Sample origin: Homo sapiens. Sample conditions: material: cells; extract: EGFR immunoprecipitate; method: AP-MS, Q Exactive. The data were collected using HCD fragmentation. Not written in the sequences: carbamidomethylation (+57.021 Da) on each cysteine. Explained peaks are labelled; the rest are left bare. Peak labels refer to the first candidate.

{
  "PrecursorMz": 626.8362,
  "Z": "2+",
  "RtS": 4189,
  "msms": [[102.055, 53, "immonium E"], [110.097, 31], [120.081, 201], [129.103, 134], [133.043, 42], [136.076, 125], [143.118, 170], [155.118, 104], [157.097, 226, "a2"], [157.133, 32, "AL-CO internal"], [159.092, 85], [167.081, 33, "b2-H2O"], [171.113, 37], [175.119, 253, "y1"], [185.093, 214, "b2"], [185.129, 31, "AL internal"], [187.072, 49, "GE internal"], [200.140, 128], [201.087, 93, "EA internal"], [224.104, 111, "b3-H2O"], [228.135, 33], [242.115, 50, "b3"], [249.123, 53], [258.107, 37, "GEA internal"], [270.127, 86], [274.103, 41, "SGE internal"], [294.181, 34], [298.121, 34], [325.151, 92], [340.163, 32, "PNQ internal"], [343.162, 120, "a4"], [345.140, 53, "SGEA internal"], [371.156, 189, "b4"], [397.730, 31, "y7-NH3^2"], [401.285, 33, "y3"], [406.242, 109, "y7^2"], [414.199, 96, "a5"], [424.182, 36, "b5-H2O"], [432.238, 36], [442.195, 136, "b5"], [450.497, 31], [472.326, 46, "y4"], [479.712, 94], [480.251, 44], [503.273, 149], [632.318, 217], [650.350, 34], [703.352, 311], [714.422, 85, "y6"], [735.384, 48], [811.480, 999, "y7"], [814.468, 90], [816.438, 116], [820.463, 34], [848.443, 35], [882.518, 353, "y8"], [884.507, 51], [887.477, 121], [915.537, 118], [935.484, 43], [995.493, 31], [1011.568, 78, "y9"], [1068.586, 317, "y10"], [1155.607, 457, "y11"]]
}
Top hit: PSGEAPNQALLR
Reliability: 99%
Error: +0.6 ppm
Protein's organism: Homo sapiens
Order not fixed by the main ion series: N7-Q8